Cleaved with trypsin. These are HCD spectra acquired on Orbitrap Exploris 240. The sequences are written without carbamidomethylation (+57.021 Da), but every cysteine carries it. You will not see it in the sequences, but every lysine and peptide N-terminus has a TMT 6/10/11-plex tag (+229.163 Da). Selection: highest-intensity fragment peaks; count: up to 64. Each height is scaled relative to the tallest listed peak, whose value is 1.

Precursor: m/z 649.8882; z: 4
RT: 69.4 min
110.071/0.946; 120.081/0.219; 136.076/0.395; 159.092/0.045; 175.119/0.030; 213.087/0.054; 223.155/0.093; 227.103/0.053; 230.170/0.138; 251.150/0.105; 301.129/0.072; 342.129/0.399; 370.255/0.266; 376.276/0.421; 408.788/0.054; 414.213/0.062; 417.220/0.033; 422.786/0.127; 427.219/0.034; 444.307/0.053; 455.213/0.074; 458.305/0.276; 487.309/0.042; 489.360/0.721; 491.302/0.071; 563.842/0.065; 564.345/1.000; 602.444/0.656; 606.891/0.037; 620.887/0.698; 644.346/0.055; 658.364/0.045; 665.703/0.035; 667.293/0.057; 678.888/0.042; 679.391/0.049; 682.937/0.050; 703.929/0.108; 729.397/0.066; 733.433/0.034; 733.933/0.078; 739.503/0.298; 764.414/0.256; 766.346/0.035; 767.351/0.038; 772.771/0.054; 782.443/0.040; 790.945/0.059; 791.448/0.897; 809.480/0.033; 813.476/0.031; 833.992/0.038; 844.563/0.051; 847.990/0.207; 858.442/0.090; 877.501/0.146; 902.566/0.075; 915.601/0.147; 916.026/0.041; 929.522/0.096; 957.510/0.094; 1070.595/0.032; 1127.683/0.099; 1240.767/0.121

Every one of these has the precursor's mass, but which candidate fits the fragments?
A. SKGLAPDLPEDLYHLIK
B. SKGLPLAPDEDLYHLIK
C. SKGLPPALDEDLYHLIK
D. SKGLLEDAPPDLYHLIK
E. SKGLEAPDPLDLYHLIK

Answer: A

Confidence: almost certain, 99%
Peak annotations: 110.071 -> H immonium, 136.076 -> Y immonium, 213.087 -> internal-PD, 223.155 -> internal-HL-CO, 227.103 -> internal-PE, 230.170 -> whole tag, 251.150 -> internal-HL, 301.129 -> internal-YH, 342.129 -> internal-PED, 370.255 -> y4++, 376.276 -> y1+, 414.213 -> internal-LYH, 422.786 -> b4++, 455.213 -> internal-DLPE, 458.305 -> b5++, 489.360 -> y2+, 564.345 -> b7++, 602.444 -> y3+, 620.887 -> b8++, 665.703 -> b14+++, 667.293 -> internal-PDLPED, 678.888 -> y9++, 679.391 -> y9++ 13C, 733.933 -> b10++, 739.503 -> y4+, 782.443 -> b11-H2O++, 791.448 -> b11++, 844.563 -> b4+, 847.990 -> b12++, 902.566 -> y5+, 915.601 -> b5+, 929.522 -> b13++, 1127.683 -> b7+, 1240.767 -> b8+